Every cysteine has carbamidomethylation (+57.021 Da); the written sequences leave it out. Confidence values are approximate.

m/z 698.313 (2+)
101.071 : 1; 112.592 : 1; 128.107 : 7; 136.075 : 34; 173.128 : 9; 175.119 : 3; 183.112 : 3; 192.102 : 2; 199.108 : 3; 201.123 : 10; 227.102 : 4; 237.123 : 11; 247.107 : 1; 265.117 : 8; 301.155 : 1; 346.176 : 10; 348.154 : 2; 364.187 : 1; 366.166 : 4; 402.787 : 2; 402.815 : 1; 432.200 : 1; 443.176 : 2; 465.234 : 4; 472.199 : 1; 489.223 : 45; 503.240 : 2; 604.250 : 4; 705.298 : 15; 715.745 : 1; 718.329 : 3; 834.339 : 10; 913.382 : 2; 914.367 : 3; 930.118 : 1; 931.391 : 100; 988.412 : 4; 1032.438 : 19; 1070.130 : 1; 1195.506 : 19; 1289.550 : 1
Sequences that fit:
* VTYTPETDGPCR | 0.99
Elemental formula: C58H90N16O22S
Calculated monoisotopic mass: 1394.6136 Da
Order not shown by the fragments: V1-T2, P10-C11
Matched peaks:
* 175.119 = y1
* 432.200 = y3
* 489.223 = y4
* 604.250 = y5
* 705.298 = y6
* 834.339 = y7
* 931.391 = y8
* 1032.438 = y9
* 1195.506 = y10
* 201.123 = b2
* 364.187 = b3
* 465.234 = b4
* 472.199 = y4-NH3
* 913.382 = y8-H2O
* 914.367 = y8-NH3
* 183.112 = b2-H2O
* 346.176 = b3-H2O
* 173.128 = a2
* 199.108 = internal-TP
* 227.102 = internal-PE
* 237.123 = internal-TY-CO
* 247.107 = internal-TY-H2O
* 265.117 = internal-TY
* 348.154 = internal-TYT-H2O
* 366.166 = internal-TYT
* 443.176 = internal-PETD
* 136.075 = Y immonium

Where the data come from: The sample derives from Schistosoma mansoni. Protein cleavage by trypsin. The mass spectrometer was Q Exactive HF.